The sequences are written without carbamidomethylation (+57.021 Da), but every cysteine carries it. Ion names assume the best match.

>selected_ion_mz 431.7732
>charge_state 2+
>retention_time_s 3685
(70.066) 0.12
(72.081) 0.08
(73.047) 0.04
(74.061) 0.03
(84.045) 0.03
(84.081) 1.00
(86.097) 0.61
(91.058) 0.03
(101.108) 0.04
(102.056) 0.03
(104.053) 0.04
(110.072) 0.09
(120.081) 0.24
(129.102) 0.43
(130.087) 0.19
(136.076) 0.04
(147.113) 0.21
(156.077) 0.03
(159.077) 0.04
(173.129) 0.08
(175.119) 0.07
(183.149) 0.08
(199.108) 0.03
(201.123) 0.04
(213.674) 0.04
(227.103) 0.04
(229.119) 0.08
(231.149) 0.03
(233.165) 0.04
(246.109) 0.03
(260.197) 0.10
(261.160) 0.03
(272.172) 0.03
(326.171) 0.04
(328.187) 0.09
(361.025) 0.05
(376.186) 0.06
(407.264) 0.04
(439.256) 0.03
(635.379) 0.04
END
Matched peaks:
147.113 → y1
260.197 → y2
407.264 → y3
635.379 → y5
129.102 → y1-H2O
130.087 → y1-NH3
326.171 → b3-NH3
439.256 → b4-NH3
101.108 → a1
328.187 → int(VDL)
376.186 → int(DLF)
72.081 → immonium V
84.081 → immonium K-NH3
86.097 → immonium L/I
120.081 → immonium F
Sequence: KVDLFLK 98%
Molecular formula: C42H71N9O10 | Theoretical neutral mass: 861.5324 Da | Residues the ladder does not order: K1-V2, D3-L4

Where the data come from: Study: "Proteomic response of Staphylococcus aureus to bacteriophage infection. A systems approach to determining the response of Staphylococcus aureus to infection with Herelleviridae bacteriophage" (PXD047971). The biological material was derived from Staphylococcus aureus. Sample conditions: strain: SA191REV (sequence type 239); material: cells; medium: LB. Protease for the digest: trypsin. Acquisition was done on Q Exactive HF.